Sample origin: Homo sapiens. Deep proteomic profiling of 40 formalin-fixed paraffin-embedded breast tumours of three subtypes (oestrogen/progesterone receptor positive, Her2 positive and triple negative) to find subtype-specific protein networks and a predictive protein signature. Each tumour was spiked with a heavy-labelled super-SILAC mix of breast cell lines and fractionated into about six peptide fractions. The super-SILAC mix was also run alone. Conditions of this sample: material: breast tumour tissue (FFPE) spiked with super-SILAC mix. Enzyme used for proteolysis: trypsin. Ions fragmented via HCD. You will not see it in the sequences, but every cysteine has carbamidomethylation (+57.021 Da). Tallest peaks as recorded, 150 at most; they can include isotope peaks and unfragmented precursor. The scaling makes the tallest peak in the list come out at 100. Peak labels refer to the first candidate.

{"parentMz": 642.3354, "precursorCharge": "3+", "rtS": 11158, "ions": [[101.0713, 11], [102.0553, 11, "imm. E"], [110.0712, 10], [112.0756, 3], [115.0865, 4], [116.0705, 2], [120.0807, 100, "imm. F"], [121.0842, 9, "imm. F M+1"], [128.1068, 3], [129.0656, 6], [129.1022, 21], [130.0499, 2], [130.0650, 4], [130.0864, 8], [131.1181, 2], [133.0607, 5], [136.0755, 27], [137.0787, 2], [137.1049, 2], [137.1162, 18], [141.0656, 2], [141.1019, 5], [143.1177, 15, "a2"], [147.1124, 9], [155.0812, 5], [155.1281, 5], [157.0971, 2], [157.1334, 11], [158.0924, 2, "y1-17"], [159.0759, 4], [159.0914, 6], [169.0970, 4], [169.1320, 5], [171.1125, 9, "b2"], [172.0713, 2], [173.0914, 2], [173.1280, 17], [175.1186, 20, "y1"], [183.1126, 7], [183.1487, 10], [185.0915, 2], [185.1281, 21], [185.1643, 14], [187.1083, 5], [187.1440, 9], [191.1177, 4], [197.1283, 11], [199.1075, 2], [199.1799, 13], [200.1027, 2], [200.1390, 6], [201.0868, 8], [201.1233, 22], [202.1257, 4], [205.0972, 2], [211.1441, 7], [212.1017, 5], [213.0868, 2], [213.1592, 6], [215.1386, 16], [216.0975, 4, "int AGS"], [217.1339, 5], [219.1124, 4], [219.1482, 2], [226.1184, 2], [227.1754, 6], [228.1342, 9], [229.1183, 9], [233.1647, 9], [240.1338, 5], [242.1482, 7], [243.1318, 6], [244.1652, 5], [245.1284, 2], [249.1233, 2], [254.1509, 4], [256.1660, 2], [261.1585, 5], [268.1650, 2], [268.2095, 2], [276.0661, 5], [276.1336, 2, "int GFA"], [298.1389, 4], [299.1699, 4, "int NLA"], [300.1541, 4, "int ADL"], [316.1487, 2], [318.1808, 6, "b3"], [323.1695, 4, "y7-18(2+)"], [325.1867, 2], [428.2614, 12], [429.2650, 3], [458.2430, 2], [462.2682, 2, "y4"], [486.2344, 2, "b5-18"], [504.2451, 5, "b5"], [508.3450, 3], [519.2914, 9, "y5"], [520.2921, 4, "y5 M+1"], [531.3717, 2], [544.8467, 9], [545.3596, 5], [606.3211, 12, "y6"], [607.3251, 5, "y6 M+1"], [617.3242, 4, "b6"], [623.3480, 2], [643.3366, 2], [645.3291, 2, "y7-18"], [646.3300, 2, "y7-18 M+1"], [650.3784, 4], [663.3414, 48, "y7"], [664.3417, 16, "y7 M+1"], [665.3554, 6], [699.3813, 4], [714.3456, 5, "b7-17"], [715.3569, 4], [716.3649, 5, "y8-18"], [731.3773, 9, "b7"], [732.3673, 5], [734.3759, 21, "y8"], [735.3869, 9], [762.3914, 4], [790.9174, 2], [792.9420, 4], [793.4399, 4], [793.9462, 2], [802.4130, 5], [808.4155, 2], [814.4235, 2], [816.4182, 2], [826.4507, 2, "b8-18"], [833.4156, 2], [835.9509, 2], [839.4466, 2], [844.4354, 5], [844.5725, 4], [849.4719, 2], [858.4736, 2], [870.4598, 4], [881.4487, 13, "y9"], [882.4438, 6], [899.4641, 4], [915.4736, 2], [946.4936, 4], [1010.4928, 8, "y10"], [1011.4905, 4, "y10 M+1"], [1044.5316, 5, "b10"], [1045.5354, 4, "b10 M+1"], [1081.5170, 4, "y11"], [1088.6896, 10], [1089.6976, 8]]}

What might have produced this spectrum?
* LGFADLNLAEFAGSGSTVR (almost certain, 99%)

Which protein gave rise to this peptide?
Early estrogen-induced gene 1 protein (EEIG1, Q5T9C2), residues 100 to 118.